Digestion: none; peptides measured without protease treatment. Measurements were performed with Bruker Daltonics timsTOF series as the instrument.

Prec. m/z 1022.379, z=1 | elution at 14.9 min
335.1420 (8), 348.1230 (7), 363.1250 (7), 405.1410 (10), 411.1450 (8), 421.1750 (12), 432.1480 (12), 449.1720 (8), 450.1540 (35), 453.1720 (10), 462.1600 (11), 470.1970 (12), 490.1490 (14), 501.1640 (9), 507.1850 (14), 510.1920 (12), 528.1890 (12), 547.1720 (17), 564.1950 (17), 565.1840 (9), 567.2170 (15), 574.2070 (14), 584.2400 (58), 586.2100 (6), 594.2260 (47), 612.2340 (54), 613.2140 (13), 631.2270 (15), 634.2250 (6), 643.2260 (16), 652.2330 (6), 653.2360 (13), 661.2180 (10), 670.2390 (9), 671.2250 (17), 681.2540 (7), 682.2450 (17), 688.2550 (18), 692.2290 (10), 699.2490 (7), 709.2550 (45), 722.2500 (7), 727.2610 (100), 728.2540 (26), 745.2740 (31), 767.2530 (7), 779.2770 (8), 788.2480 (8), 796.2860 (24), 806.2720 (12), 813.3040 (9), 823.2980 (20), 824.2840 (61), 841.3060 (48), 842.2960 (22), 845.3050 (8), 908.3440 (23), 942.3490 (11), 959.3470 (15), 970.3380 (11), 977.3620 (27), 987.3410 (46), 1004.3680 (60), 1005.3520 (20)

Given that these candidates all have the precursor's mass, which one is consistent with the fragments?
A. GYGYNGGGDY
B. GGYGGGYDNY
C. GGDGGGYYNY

B
Matched b and y ions: 4 for A, 10 for B and 4 for C.

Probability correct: 0.99
Explained peaks: 411.1450 -> y3; 421.1750 -> a6; 449.1720 -> b6; 450.1540 -> int GYDN; 574.2070 -> y4; 584.2400 -> a7; 594.2260 -> b7-H2O; 612.2340 -> b7; 613.2140 -> y5-H2O; 631.2270 -> y5; 670.2390 -> y6-H2O; 671.2250 -> y6-NH3; 688.2550 -> y6; 709.2550 -> b8-H2O; 727.2610 -> b8; 728.2540 -> y7-NH3; 745.2740 -> y7; 813.3040 -> a9; 823.2980 -> b9-H2O; 824.2840 -> b9-NH3; 841.3060 -> b9; 842.2960 -> b9 13C; 908.3440 -> y8; 1004.3680 -> precursor-H2O; 1005.3520 -> precursor-NH3